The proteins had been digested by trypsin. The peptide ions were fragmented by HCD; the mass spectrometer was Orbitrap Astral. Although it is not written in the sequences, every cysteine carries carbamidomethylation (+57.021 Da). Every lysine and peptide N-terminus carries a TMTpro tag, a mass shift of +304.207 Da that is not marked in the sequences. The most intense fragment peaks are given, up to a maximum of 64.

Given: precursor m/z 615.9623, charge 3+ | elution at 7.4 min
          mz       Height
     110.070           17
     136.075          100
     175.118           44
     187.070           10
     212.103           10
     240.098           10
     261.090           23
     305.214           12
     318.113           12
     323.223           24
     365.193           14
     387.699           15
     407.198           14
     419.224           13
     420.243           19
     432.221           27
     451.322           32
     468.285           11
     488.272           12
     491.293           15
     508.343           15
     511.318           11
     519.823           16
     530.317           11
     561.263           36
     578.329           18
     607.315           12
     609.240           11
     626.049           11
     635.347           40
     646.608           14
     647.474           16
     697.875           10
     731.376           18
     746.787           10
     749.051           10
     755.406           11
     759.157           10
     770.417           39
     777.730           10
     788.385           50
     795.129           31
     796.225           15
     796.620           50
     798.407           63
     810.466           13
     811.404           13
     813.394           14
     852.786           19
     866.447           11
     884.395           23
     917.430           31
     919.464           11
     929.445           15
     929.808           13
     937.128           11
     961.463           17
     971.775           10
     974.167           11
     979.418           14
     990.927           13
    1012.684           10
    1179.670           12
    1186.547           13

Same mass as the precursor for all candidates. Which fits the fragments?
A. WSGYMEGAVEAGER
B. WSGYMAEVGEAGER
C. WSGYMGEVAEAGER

A. Matched b and y ions stand at 12 for A, 9 for B and 10 for C.

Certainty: secure, 99%
Interpreted peaks: imm Y 136.08, b4 798.41, y8 788.39, y1 175.12, b3 635.35, a4 770.42, y5 561.26, y9 917.43, y4 432.22, b2 578.33, y7 731.38, b1 491.29, b5 929.45, b8 1186.55, tag ion 305.21, internal MEG 318.11